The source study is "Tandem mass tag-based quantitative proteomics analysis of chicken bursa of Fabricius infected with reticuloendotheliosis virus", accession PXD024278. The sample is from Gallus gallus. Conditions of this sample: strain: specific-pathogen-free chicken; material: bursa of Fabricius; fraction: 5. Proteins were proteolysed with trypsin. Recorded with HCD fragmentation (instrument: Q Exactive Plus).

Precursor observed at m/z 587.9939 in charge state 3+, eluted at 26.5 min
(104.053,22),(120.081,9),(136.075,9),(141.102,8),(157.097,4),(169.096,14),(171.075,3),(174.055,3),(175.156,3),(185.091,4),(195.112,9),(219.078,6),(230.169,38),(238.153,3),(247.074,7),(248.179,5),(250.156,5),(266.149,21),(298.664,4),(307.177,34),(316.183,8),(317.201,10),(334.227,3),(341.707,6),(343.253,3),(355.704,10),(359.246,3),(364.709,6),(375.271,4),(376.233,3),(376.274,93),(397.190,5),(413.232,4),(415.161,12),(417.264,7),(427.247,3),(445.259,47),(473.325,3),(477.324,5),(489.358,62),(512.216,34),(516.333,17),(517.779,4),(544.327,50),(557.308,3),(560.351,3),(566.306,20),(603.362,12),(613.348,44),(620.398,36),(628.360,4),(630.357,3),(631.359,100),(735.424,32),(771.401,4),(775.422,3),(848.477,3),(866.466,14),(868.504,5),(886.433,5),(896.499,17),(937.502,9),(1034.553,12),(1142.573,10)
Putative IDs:
1. [TMT6plex]-SQVSPPAMDMLK[TMT6plex] | very strong, 99%
Modifications: a TMT 6/10/11-plex tag on the N-terminus and a TMT 6/10/11-plex tag on K12 | Formula: C71[13C]8H134N16[15N]2O22S2 | Error: +1.6 ppm | Matched intensity: 83% | Bonds covered: 11 of 11 | Source protein: Peptidase inhibitor 16 (PI16, A0A8V1AB92) | Residues: 75-86 | Neutral mass: 1760.960 Da | Residues whose order the peaks leave open: none
Annotation:
- immonium M, 104.053
- internal-PA-CO, 141.102
- internal-SP-CO, 157.097
- internal-PA, 169.096
- internal-SP, 185.091
- internal-PP, 195.112
- internal-MD-CO, 219.078
- whole tag, 230.169
- internal-MD, 247.074
- internal-PPA, 266.149
- b1, 317.201
- y1-NH3, 359.246
- y1, 376.274
- internal-PPAM, 397.190
- internal-PAMD, 415.161
- a2, 417.264
- b2-H2O, 427.247
- b2, 445.259
- y2, 489.358
- internal-PPAMD, 512.216
- a3, 516.333
- y7^2, 517.779
- b3, 544.327
- y8^2, 566.306
- a4, 603.362
- b4-H2O, 613.348
- y3, 620.398
- b4, 631.359
- y4, 735.424
- y5, 866.466
- a7, 868.504
- b7, 896.499
- y6, 937.502
- y7, 1034.553
- b9, 1142.573